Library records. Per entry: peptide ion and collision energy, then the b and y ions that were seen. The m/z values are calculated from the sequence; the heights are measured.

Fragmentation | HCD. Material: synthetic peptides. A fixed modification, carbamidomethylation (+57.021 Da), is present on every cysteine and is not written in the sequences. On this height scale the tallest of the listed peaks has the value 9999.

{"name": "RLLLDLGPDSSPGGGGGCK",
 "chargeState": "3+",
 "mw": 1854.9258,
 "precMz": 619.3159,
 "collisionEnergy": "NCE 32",
 "data": [
  {"mz": 147.11, "RelativeIntensity": 677, "assignment": "y1"},
  {"mz": 270.19, "RelativeIntensity": 151, "assignment": "b2"},
  {"mz": 307.14, "RelativeIntensity": 292, "assignment": "y2"},
  {"mz": 345.16, "RelativeIntensity": 3928, "assignment": "y8^2"},
  {"mz": 362.74, "RelativeIntensity": 115, "assignment": "b6^2"},
  {"mz": 364.16, "RelativeIntensity": 287, "assignment": "y3"},
  {"mz": 383.28, "RelativeIntensity": 393, "assignment": "b3"},
  {"mz": 388.67, "RelativeIntensity": 211, "assignment": "y9^2"},
  {"mz": 421.19, "RelativeIntensity": 359, "assignment": "y4"},
  {"mz": 439.78, "RelativeIntensity": 159, "assignment": "b8^2"},
  {"mz": 478.21, "RelativeIntensity": 388, "assignment": "y5"},
  {"mz": 496.36, "RelativeIntensity": 980, "assignment": "b4"},
  {"mz": 535.23, "RelativeIntensity": 1239, "assignment": "y6"},
  {"mz": 538.23, "RelativeIntensity": 898, "assignment": "y12^2"},
  {"mz": 540.81, "RelativeIntensity": 206, "assignment": "b10^2"},
  {"mz": 566.74, "RelativeIntensity": 128, "assignment": "y13^2"},
  {"mz": 592.25, "RelativeIntensity": 3054, "assignment": "y7"},
  {"mz": 611.39, "RelativeIntensity": 4787, "assignment": "b5"},
  {"mz": 689.30, "RelativeIntensity": 9999, "assignment": "y8"},
  {"mz": 724.47, "RelativeIntensity": 2737, "assignment": "b6"},
  {"mz": 776.34, "RelativeIntensity": 980, "assignment": "y9"},
  {"mz": 781.49, "RelativeIntensity": 6513, "assignment": "b7"},
  {"mz": 863.37, "RelativeIntensity": 897, "assignment": "y10"},
  {"mz": 978.39, "RelativeIntensity": 558, "assignment": "y11"},
  {"mz": 993.57, "RelativeIntensity": 1418, "assignment": "b9"},
  {"mz": 1075.45, "RelativeIntensity": 383, "assignment": "y12"},
  {"mz": 1080.60, "RelativeIntensity": 451, "assignment": "b10"},
  {"mz": 1167.64, "RelativeIntensity": 1162, "assignment": "b11"}
]}

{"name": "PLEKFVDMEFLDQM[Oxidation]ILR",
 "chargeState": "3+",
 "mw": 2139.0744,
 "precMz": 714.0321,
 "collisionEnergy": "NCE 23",
 "data": [
  {"mz": 175.12, "RelativeIntensity": 2883, "assignment": "y1"},
  {"mz": 211.14, "RelativeIntensity": 1011, "assignment": "b2"},
  {"mz": 288.20, "RelativeIntensity": 1875, "assignment": "y2"},
  {"mz": 396.21, "RelativeIntensity": 726, "assignment": "y6^2"},
  {"mz": 401.29, "RelativeIntensity": 789, "assignment": "y3"},
  {"mz": 415.23, "RelativeIntensity": 1075, "assignment": "b7^2"},
  {"mz": 452.75, "RelativeIntensity": 2678, "assignment": "y7^2"},
  {"mz": 480.75, "RelativeIntensity": 712, "assignment": "b8^2"},
  {"mz": 526.28, "RelativeIntensity": 2286, "assignment": "y8^2"},
  {"mz": 545.27, "RelativeIntensity": 3283, "assignment": "b9^2"},
  {"mz": 548.32, "RelativeIntensity": 1465, "assignment": "y4"},
  {"mz": 618.80, "RelativeIntensity": 4697, "assignment": "b10^2"},
  {"mz": 675.34, "RelativeIntensity": 1971, "assignment": "b11^2"},
  {"mz": 676.38, "RelativeIntensity": 3906, "assignment": "y5"},
  {"mz": 732.86, "RelativeIntensity": 1997, "assignment": "b12^2"},
  {"mz": 791.41, "RelativeIntensity": 9999, "assignment": "y6"},
  {"mz": 796.89, "RelativeIntensity": 692, "assignment": "b13^2"},
  {"mz": 829.45, "RelativeIntensity": 1056, "assignment": "b7"},
  {"mz": 904.49, "RelativeIntensity": 4860, "assignment": "y7"},
  {"mz": 926.95, "RelativeIntensity": 940, "assignment": "b15^2"},
  {"mz": 965.48, "RelativeIntensity": 1307, "assignment": "y15^2"},
  {"mz": 1051.56, "RelativeIntensity": 2727, "assignment": "y8"},
  {"mz": 1089.53, "RelativeIntensity": 3303, "assignment": "b9"},
  {"mz": 1180.60, "RelativeIntensity": 776, "assignment": "y9"},
  {"mz": 1236.60, "RelativeIntensity": 2149, "assignment": "b10"}
]}

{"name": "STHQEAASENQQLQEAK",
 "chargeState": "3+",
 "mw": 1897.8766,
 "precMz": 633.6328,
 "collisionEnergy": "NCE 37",
 "data": [
  {"mz": 147.11, "RelativeIntensity": 5136, "assignment": "y1"},
  {"mz": 189.09, "RelativeIntensity": 2071, "assignment": "b2"},
  {"mz": 218.15, "RelativeIntensity": 7270, "assignment": "y2"},
  {"mz": 292.13, "RelativeIntensity": 191, "assignment": "b5^2"},
  {"mz": 326.15, "RelativeIntensity": 4145, "assignment": "b3"},
  {"mz": 327.65, "RelativeIntensity": 617, "assignment": "b6^2"},
  {"mz": 347.19, "RelativeIntensity": 4633, "assignment": "y3"},
  {"mz": 363.16, "RelativeIntensity": 303, "assignment": "b7^2"},
  {"mz": 406.68, "RelativeIntensity": 588, "assignment": "b8^2"},
  {"mz": 454.20, "RelativeIntensity": 6166, "assignment": "b4"},
  {"mz": 475.25, "RelativeIntensity": 6376, "assignment": "y4"},
  {"mz": 528.22, "RelativeIntensity": 458, "assignment": "b10^2"},
  {"mz": 583.25, "RelativeIntensity": 8817, "assignment": "b5"},
  {"mz": 588.34, "RelativeIntensity": 9999, "assignment": "y5"},
  {"mz": 592.25, "RelativeIntensity": 1223, "assignment": "b11^2"},
  {"mz": 654.28, "RelativeIntensity": 9579, "assignment": "b6"},
  {"mz": 656.28, "RelativeIntensity": 554, "assignment": "b12^2"},
  {"mz": 716.39, "RelativeIntensity": 4397, "assignment": "y6"},
  {"mz": 725.32, "RelativeIntensity": 8378, "assignment": "b7"},
  {"mz": 812.35, "RelativeIntensity": 3083, "assignment": "b8"},
  {"mz": 844.45, "RelativeIntensity": 1560, "assignment": "y7"},
  {"mz": 941.40, "RelativeIntensity": 1706, "assignment": "b9"},
  {"mz": 958.50, "RelativeIntensity": 1950, "assignment": "y8"},
  {"mz": 1055.44, "RelativeIntensity": 859, "assignment": "b10"},
  {"mz": 1087.54, "RelativeIntensity": 383, "assignment": "y9"},
  {"mz": 1174.57, "RelativeIntensity": 195, "assignment": "y10"},
  {"mz": 1183.50, "RelativeIntensity": 332, "assignment": "b11"}
]}

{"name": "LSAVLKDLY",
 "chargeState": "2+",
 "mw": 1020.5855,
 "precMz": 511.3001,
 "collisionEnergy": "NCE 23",
 "data": [
  {"mz": 182.08, "RelativeIntensity": 5024, "assignment": "y1"},
  {"mz": 201.12, "RelativeIntensity": 5878, "assignment": "b2"},
  {"mz": 272.16, "RelativeIntensity": 1376, "assignment": "b3"},
  {"mz": 295.17, "RelativeIntensity": 355, "assignment": "y2"},
  {"mz": 364.22, "RelativeIntensity": 160, "assignment": "b7^2"},
  {"mz": 371.23, "RelativeIntensity": 2278, "assignment": "b4"},
  {"mz": 375.72, "RelativeIntensity": 132, "assignment": "y6^2"},
  {"mz": 410.19, "RelativeIntensity": 122, "assignment": "y3"},
  {"mz": 411.24, "RelativeIntensity": 723, "assignment": "y7^2"},
  {"mz": 420.76, "RelativeIntensity": 349, "assignment": "b8^2"},
  {"mz": 454.76, "RelativeIntensity": 501, "assignment": "y8^2"},
  {"mz": 484.31, "RelativeIntensity": 707, "assignment": "b5"},
  {"mz": 538.29, "RelativeIntensity": 2214, "assignment": "y4"},
  {"mz": 612.41, "RelativeIntensity": 277, "assignment": "b6"},
  {"mz": 651.37, "RelativeIntensity": 7660, "assignment": "y5"},
  {"mz": 727.43, "RelativeIntensity": 1681, "assignment": "b7"},
  {"mz": 750.44, "RelativeIntensity": 4052, "assignment": "y6"},
  {"mz": 821.48, "RelativeIntensity": 9999, "assignment": "y7"},
  {"mz": 840.52, "RelativeIntensity": 5649, "assignment": "b8"},
  {"mz": 908.51, "RelativeIntensity": 5248, "assignment": "y8"}
]}

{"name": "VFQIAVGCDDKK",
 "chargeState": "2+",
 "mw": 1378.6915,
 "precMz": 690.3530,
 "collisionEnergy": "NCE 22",
 "data": [
  {"mz": 147.11, "RelativeIntensity": 1084, "assignment": "y1"},
  {"mz": 247.14, "RelativeIntensity": 1908, "assignment": "b2"},
  {"mz": 275.21, "RelativeIntensity": 2866, "assignment": "y2"},
  {"mz": 375.20, "RelativeIntensity": 8422, "assignment": "b3"},
  {"mz": 390.23, "RelativeIntensity": 561, "assignment": "y3"},
  {"mz": 488.29, "RelativeIntensity": 2480, "assignment": "b4"},
  {"mz": 503.26, "RelativeIntensity": 194, "assignment": "y9^2"},
  {"mz": 505.26, "RelativeIntensity": 404, "assignment": "y4"},
  {"mz": 559.32, "RelativeIntensity": 3454, "assignment": "b5"},
  {"mz": 567.28, "RelativeIntensity": 7250, "assignment": "y10^2"},
  {"mz": 640.82, "RelativeIntensity": 4502, "assignment": "y11^2"},
  {"mz": 658.39, "RelativeIntensity": 3462, "assignment": "b6"},
  {"mz": 665.29, "RelativeIntensity": 1138, "assignment": "y5"},
  {"mz": 715.41, "RelativeIntensity": 605, "assignment": "b7"},
  {"mz": 722.31, "RelativeIntensity": 9535, "assignment": "y6"},
  {"mz": 821.38, "RelativeIntensity": 5580, "assignment": "y7"},
  {"mz": 875.44, "RelativeIntensity": 389, "assignment": "b8"},
  {"mz": 892.42, "RelativeIntensity": 9999, "assignment": "y8"},
  {"mz": 1005.50, "RelativeIntensity": 5795, "assignment": "y9"},
  {"mz": 1105.50, "RelativeIntensity": 1120, "assignment": "b10"},
  {"mz": 1133.56, "RelativeIntensity": 2524, "assignment": "y10"},
  {"mz": 1233.59, "RelativeIntensity": 735, "assignment": "b11"}
]}

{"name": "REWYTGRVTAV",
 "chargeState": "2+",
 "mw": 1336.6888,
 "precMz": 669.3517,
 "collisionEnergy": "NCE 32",
 "data": [
  {"mz": 118.09, "RelativeIntensity": 1295, "assignment": "y1"},
  {"mz": 189.12, "RelativeIntensity": 3252, "assignment": "y2"},
  {"mz": 286.15, "RelativeIntensity": 3723, "assignment": "b2"},
  {"mz": 290.17, "RelativeIntensity": 1130, "assignment": "y3"},
  {"mz": 472.23, "RelativeIntensity": 1144, "assignment": "b3"},
  {"mz": 475.24, "RelativeIntensity": 8608, "assignment": "b7^2"},
  {"mz": 575.29, "RelativeIntensity": 1210, "assignment": "b9^2"},
  {"mz": 602.36, "RelativeIntensity": 1333, "assignment": "y6"},
  {"mz": 610.81, "RelativeIntensity": 4379, "assignment": "b10^2"},
  {"mz": 635.29, "RelativeIntensity": 4226, "assignment": "b4"},
  {"mz": 703.41, "RelativeIntensity": 3137, "assignment": "y7"},
  {"mz": 736.34, "RelativeIntensity": 3706, "assignment": "b5"},
  {"mz": 793.36, "RelativeIntensity": 1616, "assignment": "b6"},
  {"mz": 866.47, "RelativeIntensity": 3740, "assignment": "y8"},
  {"mz": 1052.55, "RelativeIntensity": 9999, "assignment": "y9"},
  {"mz": 1181.59, "RelativeIntensity": 7231, "assignment": "y10"}
]}

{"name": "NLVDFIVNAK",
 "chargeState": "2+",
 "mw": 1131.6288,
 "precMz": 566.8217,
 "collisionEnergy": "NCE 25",
 "data": [
  {"mz": 147.11, "RelativeIntensity": 555, "assignment": "y1"},
  {"mz": 218.15, "RelativeIntensity": 306, "assignment": "y2"},
  {"mz": 228.13, "RelativeIntensity": 5834, "assignment": "b2"},
  {"mz": 327.20, "RelativeIntensity": 3149, "assignment": "b3"},
  {"mz": 332.19, "RelativeIntensity": 975, "assignment": "y3"},
  {"mz": 431.26, "RelativeIntensity": 1032, "assignment": "y4"},
  {"mz": 442.23, "RelativeIntensity": 370, "assignment": "b4"},
  {"mz": 453.26, "RelativeIntensity": 266, "assignment": "y8^2"},
  {"mz": 509.80, "RelativeIntensity": 238, "assignment": "y9^2"},
  {"mz": 544.35, "RelativeIntensity": 778, "assignment": "y5"},
  {"mz": 589.30, "RelativeIntensity": 323, "assignment": "b5"},
  {"mz": 691.41, "RelativeIntensity": 1185, "assignment": "y6"},
  {"mz": 702.38, "RelativeIntensity": 197, "assignment": "b6"},
  {"mz": 806.44, "RelativeIntensity": 7724, "assignment": "y7"},
  {"mz": 905.51, "RelativeIntensity": 9999, "assignment": "y8"},
  {"mz": 915.49, "RelativeIntensity": 138, "assignment": "b8"},
  {"mz": 986.53, "RelativeIntensity": 150, "assignment": "b9"}
]}

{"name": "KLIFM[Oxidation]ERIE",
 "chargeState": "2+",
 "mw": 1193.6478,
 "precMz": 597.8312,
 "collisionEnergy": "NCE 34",
 "data": [
  {"mz": 148.06, "RelativeIntensity": 1644, "assignment": "y1"},
  {"mz": 242.19, "RelativeIntensity": 3980, "assignment": "b2"},
  {"mz": 261.14, "RelativeIntensity": 302, "assignment": "y2"},
  {"mz": 347.17, "RelativeIntensity": 66, "assignment": "y5^2"},
  {"mz": 355.27, "RelativeIntensity": 3847, "assignment": "b3"},
  {"mz": 389.71, "RelativeIntensity": 94, "assignment": "b6^2"},
  {"mz": 417.25, "RelativeIntensity": 1872, "assignment": "y3"},
  {"mz": 420.70, "RelativeIntensity": 715, "assignment": "y6^2"},
  {"mz": 467.76, "RelativeIntensity": 1511, "assignment": "b7^2"},
  {"mz": 477.24, "RelativeIntensity": 274, "assignment": "y7^2"},
  {"mz": 502.34, "RelativeIntensity": 628, "assignment": "b4"},
  {"mz": 524.30, "RelativeIntensity": 431, "assignment": "b8^2"},
  {"mz": 546.29, "RelativeIntensity": 2078, "assignment": "y4"},
  {"mz": 649.37, "RelativeIntensity": 89, "assignment": "b5"},
  {"mz": 693.32, "RelativeIntensity": 3282, "assignment": "y5"},
  {"mz": 778.42, "RelativeIntensity": 228, "assignment": "b6"},
  {"mz": 840.39, "RelativeIntensity": 8592, "assignment": "y6"},
  {"mz": 934.52, "RelativeIntensity": 105, "assignment": "b7"},
  {"mz": 953.48, "RelativeIntensity": 9999, "assignment": "y7"},
  {"mz": 1066.56, "RelativeIntensity": 4255, "assignment": "y8"}
]}

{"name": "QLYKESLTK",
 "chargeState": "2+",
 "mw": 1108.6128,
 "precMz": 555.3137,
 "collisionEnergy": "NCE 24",
 "data": [
  {"mz": 147.11, "RelativeIntensity": 4592, "assignment": "y1"},
  {"mz": 242.15, "RelativeIntensity": 3850, "assignment": "b2"},
  {"mz": 248.16, "RelativeIntensity": 2268, "assignment": "y2"},
  {"mz": 375.20, "RelativeIntensity": 705, "assignment": "b6^2"},
  {"mz": 405.21, "RelativeIntensity": 1084, "assignment": "b3"},
  {"mz": 434.74, "RelativeIntensity": 1181, "assignment": "y7^2"},
  {"mz": 448.28, "RelativeIntensity": 1847, "assignment": "y4"},
  {"mz": 482.26, "RelativeIntensity": 424, "assignment": "b8^2"},
  {"mz": 491.28, "RelativeIntensity": 1470, "assignment": "y8^2"},
  {"mz": 533.31, "RelativeIntensity": 557, "assignment": "b4"},
  {"mz": 577.32, "RelativeIntensity": 2357, "assignment": "y5"},
  {"mz": 662.35, "RelativeIntensity": 615, "assignment": "b5"},
  {"mz": 705.41, "RelativeIntensity": 2627, "assignment": "y6"},
  {"mz": 862.47, "RelativeIntensity": 831, "assignment": "b7"},
  {"mz": 868.48, "RelativeIntensity": 9999, "assignment": "y7"},
  {"mz": 963.51, "RelativeIntensity": 2785, "assignment": "b8"},
  {"mz": 981.56, "RelativeIntensity": 967, "assignment": "y8"}
]}

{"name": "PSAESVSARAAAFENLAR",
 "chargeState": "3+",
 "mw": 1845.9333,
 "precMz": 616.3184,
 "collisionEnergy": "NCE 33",
 "data": [
  {"mz": 175.12, "RelativeIntensity": 702, "assignment": "y1"},
  {"mz": 185.09, "RelativeIntensity": 1754, "assignment": "b2"},
  {"mz": 246.16, "RelativeIntensity": 98, "assignment": "y2"},
  {"mz": 256.13, "RelativeIntensity": 662, "assignment": "b3"},
  {"mz": 359.24, "RelativeIntensity": 74, "assignment": "y3"},
  {"mz": 375.20, "RelativeIntensity": 33, "assignment": "y6^2"},
  {"mz": 385.17, "RelativeIntensity": 571, "assignment": "b4"},
  {"mz": 443.22, "RelativeIntensity": 88, "assignment": "b9^2"},
  {"mz": 446.24, "RelativeIntensity": 35, "assignment": "y8^2"},
  {"mz": 472.20, "RelativeIntensity": 131, "assignment": "b5"},
  {"mz": 473.28, "RelativeIntensity": 525, "assignment": "y4"},
  {"mz": 478.74, "RelativeIntensity": 73, "assignment": "b10^2"},
  {"mz": 514.26, "RelativeIntensity": 97, "assignment": "b11^2"},
  {"mz": 549.78, "RelativeIntensity": 106, "assignment": "b12^2"},
  {"mz": 559.81, "RelativeIntensity": 66, "assignment": "y10^2"},
  {"mz": 571.27, "RelativeIntensity": 38, "assignment": "b6"},
  {"mz": 595.33, "RelativeIntensity": 246, "assignment": "y11^2"},
  {"mz": 602.33, "RelativeIntensity": 227, "assignment": "y5"},
  {"mz": 623.31, "RelativeIntensity": 35, "assignment": "b13^2"},
  {"mz": 638.84, "RelativeIntensity": 1117, "assignment": "y12^2"},
  {"mz": 687.84, "RelativeIntensity": 59, "assignment": "b14^2"},
  {"mz": 688.38, "RelativeIntensity": 931, "assignment": "y13^2"},
  {"mz": 731.89, "RelativeIntensity": 3652, "assignment": "y14^2"},
  {"mz": 744.86, "RelativeIntensity": 73, "assignment": "b15^2"},
  {"mz": 749.39, "RelativeIntensity": 232, "assignment": "y6"},
  {"mz": 796.41, "RelativeIntensity": 2424, "assignment": "y15^2"},
  {"mz": 801.40, "RelativeIntensity": 56, "assignment": "b16^2"},
  {"mz": 820.43, "RelativeIntensity": 256, "assignment": "y7"},
  {"mz": 831.93, "RelativeIntensity": 5912, "assignment": "y16^2"},
  {"mz": 836.92, "RelativeIntensity": 41, "assignment": "b17^2"},
  {"mz": 875.45, "RelativeIntensity": 9999, "assignment": "y17^2"},
  {"mz": 891.47, "RelativeIntensity": 205, "assignment": "y8"},
  {"mz": 962.51, "RelativeIntensity": 255, "assignment": "y9"},
  {"mz": 1027.52, "RelativeIntensity": 17, "assignment": "b11"},
  {"mz": 1098.55, "RelativeIntensity": 35, "assignment": "b12"}
]}

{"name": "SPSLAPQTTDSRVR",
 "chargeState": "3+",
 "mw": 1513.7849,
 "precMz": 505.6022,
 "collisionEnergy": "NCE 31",
 "data": [
  {"mz": 175.12, "RelativeIntensity": 962, "assignment": "y1"},
  {"mz": 185.09, "RelativeIntensity": 2590, "assignment": "b2"},
  {"mz": 259.16, "RelativeIntensity": 1278, "assignment": "y4^2"},
  {"mz": 272.12, "RelativeIntensity": 785, "assignment": "b3"},
  {"mz": 274.19, "RelativeIntensity": 132, "assignment": "y2"},
  {"mz": 367.20, "RelativeIntensity": 584, "assignment": "y6^2"},
  {"mz": 385.21, "RelativeIntensity": 319, "assignment": "b4"},
  {"mz": 417.73, "RelativeIntensity": 171, "assignment": "y7^2"},
  {"mz": 456.25, "RelativeIntensity": 623, "assignment": "b5"},
  {"mz": 481.75, "RelativeIntensity": 260, "assignment": "y8^2"},
  {"mz": 517.32, "RelativeIntensity": 579, "assignment": "y4"},
  {"mz": 530.28, "RelativeIntensity": 9999, "assignment": "y9^2"},
  {"mz": 565.80, "RelativeIntensity": 7021, "assignment": "y10^2"},
  {"mz": 622.34, "RelativeIntensity": 3537, "assignment": "y11^2"},
  {"mz": 632.35, "RelativeIntensity": 149, "assignment": "y5"},
  {"mz": 665.86, "RelativeIntensity": 9545, "assignment": "y12^2"},
  {"mz": 670.84, "RelativeIntensity": 365, "assignment": "b13^2"},
  {"mz": 714.38, "RelativeIntensity": 683, "assignment": "y13^2"}
]}

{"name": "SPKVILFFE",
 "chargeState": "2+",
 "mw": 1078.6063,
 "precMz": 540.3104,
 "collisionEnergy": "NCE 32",
 "data": [
  {"mz": 148.06, "RelativeIntensity": 6723, "assignment": "y1"},
  {"mz": 185.09, "RelativeIntensity": 396, "assignment": "b2"},
  {"mz": 295.13, "RelativeIntensity": 8983, "assignment": "y2"},
  {"mz": 313.19, "RelativeIntensity": 705, "assignment": "b3"},
  {"mz": 319.72, "RelativeIntensity": 182, "assignment": "b6^2"},
  {"mz": 393.25, "RelativeIntensity": 199, "assignment": "b7^2"},
  {"mz": 412.26, "RelativeIntensity": 1455, "assignment": "b4"},
  {"mz": 442.20, "RelativeIntensity": 211, "assignment": "y3"},
  {"mz": 466.78, "RelativeIntensity": 51, "assignment": "b8^2"},
  {"mz": 525.34, "RelativeIntensity": 2307, "assignment": "b5"},
  {"mz": 638.42, "RelativeIntensity": 5844, "assignment": "b6"},
  {"mz": 785.49, "RelativeIntensity": 9999, "assignment": "b7"},
  {"mz": 932.56, "RelativeIntensity": 1030, "assignment": "b8"}
]}

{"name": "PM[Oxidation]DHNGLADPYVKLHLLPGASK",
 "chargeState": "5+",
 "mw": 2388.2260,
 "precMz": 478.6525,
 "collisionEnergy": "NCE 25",
 "data": [
  {"mz": 147.11, "RelativeIntensity": 321, "assignment": "y1"},
  {"mz": 230.13, "RelativeIntensity": 3933, "assignment": "y5^2"},
  {"mz": 234.14, "RelativeIntensity": 404, "assignment": "y2"},
  {"mz": 245.10, "RelativeIntensity": 131, "assignment": "b2"},
  {"mz": 249.09, "RelativeIntensity": 228, "assignment": "b4^2"},
  {"mz": 286.67, "RelativeIntensity": 256, "assignment": "y6^2"},
  {"mz": 305.18, "RelativeIntensity": 242, "assignment": "y3"},
  {"mz": 306.12, "RelativeIntensity": 615, "assignment": "b5^2"},
  {"mz": 334.63, "RelativeIntensity": 931, "assignment": "b6^2"},
  {"mz": 360.12, "RelativeIntensity": 92, "assignment": "b3"},
  {"mz": 362.20, "RelativeIntensity": 818, "assignment": "y4"},
  {"mz": 391.17, "RelativeIntensity": 1016, "assignment": "b7^2"},
  {"mz": 411.75, "RelativeIntensity": 158, "assignment": "y8^2"},
  {"mz": 426.69, "RelativeIntensity": 981, "assignment": "b8^2"},
  {"mz": 459.26, "RelativeIntensity": 9833, "assignment": "y5"},
  {"mz": 468.29, "RelativeIntensity": 220, "assignment": "y9^2"},
  {"mz": 474.95, "RelativeIntensity": 9213, "assignment": "y13^3"},
  {"mz": 484.20, "RelativeIntensity": 9999, "assignment": "b9^2"},
  {"mz": 497.18, "RelativeIntensity": 428, "assignment": "b4"},
  {"mz": 513.30, "RelativeIntensity": 116, "assignment": "y14^3"},
  {"mz": 532.33, "RelativeIntensity": 517, "assignment": "y10^2"},
  {"mz": 532.73, "RelativeIntensity": 537, "assignment": "b10^2"},
  {"mz": 536.98, "RelativeIntensity": 166, "assignment": "y15^3"},
  {"mz": 568.94, "RelativeIntensity": 2925, "assignment": "b15^3"},
  {"mz": 572.34, "RelativeIntensity": 632, "assignment": "y6"},
  {"mz": 574.67, "RelativeIntensity": 64, "assignment": "y16^3"},
  {"mz": 581.87, "RelativeIntensity": 1340, "assignment": "y11^2"},
  {"mz": 593.68, "RelativeIntensity": 209, "assignment": "y17^3"},
  {"mz": 606.64, "RelativeIntensity": 1595, "assignment": "b16^3"},
  {"mz": 611.22, "RelativeIntensity": 102, "assignment": "b5"},
  {"mz": 614.26, "RelativeIntensity": 461, "assignment": "b11^2"},
  {"mz": 644.33, "RelativeIntensity": 250, "assignment": "b17^3"},
  {"mz": 663.40, "RelativeIntensity": 590, "assignment": "y12^2"},
  {"mz": 663.79, "RelativeIntensity": 90, "assignment": "b12^2"},
  {"mz": 668.25, "RelativeIntensity": 195, "assignment": "b6"},
  {"mz": 685.42, "RelativeIntensity": 241, "assignment": "y7"},
  {"mz": 711.93, "RelativeIntensity": 329, "assignment": "y13^2"},
  {"mz": 769.44, "RelativeIntensity": 58, "assignment": "y14^2"},
  {"mz": 781.33, "RelativeIntensity": 156, "assignment": "b7"},
  {"mz": 784.38, "RelativeIntensity": 61, "assignment": "b14^2"},
  {"mz": 804.96, "RelativeIntensity": 67, "assignment": "y15^2"},
  {"mz": 822.48, "RelativeIntensity": 101, "assignment": "y8"},
  {"mz": 852.37, "RelativeIntensity": 181, "assignment": "b8"},
  {"mz": 852.91, "RelativeIntensity": 234, "assignment": "b15^2"},
  {"mz": 909.45, "RelativeIntensity": 81, "assignment": "b16^2"},
  {"mz": 935.57, "RelativeIntensity": 64, "assignment": "y9"},
  {"mz": 967.39, "RelativeIntensity": 806, "assignment": "b9"}
]}